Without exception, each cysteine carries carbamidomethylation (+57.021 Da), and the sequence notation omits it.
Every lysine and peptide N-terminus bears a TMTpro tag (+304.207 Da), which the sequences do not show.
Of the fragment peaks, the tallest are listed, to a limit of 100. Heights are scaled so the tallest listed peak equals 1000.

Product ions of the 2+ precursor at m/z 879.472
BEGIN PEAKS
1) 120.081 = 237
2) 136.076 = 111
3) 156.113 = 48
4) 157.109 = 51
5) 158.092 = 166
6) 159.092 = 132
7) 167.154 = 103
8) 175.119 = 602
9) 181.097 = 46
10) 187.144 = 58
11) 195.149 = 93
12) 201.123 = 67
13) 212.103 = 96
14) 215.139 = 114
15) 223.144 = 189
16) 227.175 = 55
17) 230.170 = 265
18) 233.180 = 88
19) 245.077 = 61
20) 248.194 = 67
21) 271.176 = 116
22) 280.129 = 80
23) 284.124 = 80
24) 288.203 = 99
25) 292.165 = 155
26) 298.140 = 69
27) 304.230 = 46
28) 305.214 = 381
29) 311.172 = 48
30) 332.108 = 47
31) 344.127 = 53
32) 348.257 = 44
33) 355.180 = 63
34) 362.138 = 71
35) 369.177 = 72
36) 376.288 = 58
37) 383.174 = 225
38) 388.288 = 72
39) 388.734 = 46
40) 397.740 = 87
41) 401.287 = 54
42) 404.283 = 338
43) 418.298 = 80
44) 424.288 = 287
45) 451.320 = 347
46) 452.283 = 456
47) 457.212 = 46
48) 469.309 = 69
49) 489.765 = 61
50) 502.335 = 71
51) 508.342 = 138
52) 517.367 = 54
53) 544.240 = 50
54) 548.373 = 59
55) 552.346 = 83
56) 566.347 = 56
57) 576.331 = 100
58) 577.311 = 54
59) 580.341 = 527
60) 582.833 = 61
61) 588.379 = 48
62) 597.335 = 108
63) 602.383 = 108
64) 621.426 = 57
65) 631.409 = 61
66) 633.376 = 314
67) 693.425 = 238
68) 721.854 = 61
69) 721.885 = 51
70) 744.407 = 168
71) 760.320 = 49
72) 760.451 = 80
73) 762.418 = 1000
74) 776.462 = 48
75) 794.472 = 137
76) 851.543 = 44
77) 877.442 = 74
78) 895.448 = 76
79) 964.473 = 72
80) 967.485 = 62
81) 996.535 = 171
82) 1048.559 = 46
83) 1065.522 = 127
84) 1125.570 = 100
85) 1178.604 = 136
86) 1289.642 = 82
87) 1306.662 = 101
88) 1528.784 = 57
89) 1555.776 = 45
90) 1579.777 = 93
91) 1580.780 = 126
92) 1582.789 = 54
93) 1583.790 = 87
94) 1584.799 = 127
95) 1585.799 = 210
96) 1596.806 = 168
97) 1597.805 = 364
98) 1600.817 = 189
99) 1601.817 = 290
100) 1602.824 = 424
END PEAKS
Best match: FQLTSDEMTLLR
Estimated probability: 99%
Mods: only the fixed ones
Formula: C71[13C]7H129N17[15N]2O24S
Monoisotopic mass: 1756.9354 Da
Cleavages seen: 11 of 11
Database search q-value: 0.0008
From protein: Conserved oligomeric Golgi complex subunit 6 (Cog6, Q68FP9)
Measured neutral mass: 1756.929 Da
Residues the ladder does not order: none
Matched peaks:
120.081  immonium F
157.109  y1-H2O
158.092  y1-NH3
175.119  y1
187.144  internal LT-CO
215.139  internal LT
227.175  internal LL
245.077  internal DE
271.176  y2-NH3
288.203  y2
305.214  tag ion
332.108  internal SDE
344.127  internal EMT-H2O
362.138  internal EMT
401.287  y3
424.288  a1
452.283  b1
502.335  y4
552.346  a2
580.341  b2
633.376  y5
693.425  b3
744.407  y6-H2O
762.418  y6
776.462  b4-H2O
794.472  b4
877.442  y7
964.473  y8
996.535  b6
1065.522  y9
1125.570  b7
1178.604  y10
1289.642  y11-NH3
1306.662  y11

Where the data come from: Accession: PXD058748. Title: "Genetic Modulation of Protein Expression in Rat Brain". The sample under study is from Rattus norvegicus. Recorded for this sample: material: whole brain. enzyme=trypsin. MS2 spectra: HCD, acquired on Orbitrap Fusion.